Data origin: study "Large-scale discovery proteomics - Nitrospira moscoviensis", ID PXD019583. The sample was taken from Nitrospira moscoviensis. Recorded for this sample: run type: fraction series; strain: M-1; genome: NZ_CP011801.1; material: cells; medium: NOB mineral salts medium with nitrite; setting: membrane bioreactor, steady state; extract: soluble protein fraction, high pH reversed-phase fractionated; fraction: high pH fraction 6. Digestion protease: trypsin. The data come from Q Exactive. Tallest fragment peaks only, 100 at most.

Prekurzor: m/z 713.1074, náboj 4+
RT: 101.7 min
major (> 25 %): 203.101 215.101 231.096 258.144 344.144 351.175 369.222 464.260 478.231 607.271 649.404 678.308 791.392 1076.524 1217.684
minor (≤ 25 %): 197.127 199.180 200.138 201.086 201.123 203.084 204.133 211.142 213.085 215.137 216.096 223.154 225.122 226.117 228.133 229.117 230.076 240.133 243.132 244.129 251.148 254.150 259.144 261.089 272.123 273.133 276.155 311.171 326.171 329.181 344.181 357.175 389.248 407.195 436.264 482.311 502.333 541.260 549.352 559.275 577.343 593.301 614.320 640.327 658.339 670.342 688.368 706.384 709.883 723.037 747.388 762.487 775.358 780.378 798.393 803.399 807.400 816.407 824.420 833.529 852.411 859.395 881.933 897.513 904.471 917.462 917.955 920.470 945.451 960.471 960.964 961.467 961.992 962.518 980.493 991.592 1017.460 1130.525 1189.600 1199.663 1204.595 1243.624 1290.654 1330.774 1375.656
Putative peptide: TEISQVGTISAN(deam)NDKTIGDLIAEAMEK 0.55 or TEISQVGTISANNDKTIGDLIAEAMEK with an M+1 precursor 0.30 or TEISQVGTISANN(deam)DKTIGDLIAEAMEK 0.10
Source protein: Chaperonin GroEL (groEL, A0A0K2G9S5) | Location: 141-167 | Organism: Nitrospira moscoviensis | Neutral mass: 2848.400 Da
Peak annotations under the best match: 678.308 (y6), 231.096 (b2), 203.101 (a2), 478.231 (y4), 607.271 (y5), 791.392 (y7), 1076.524 (y10), 258.144 (y2-H2O), 407.195 (y3), 798.393 (b8-H2O), 1290.654 (y12), 276.155 (y2), 272.123 (AEA internal), 658.339 (b6), 961.467 (y18²⁺ M+1), 344.181 (b3), 1189.600 (y11), 329.181 (ISQ internal), 559.275 (b5), 311.171 (ISQ-H2O internal), 960.964 (y18²⁺), 541.260 (b5-H2O), 881.933 (y16²⁺), 904.471 (y8), 824.420 (y15²⁺), 213.085 (b2-H2O), 780.378 (b15²⁺), 326.171 (b3-H2O), 640.327 (b6-H2O), 709.883 (y13²⁺), 816.407 (b8)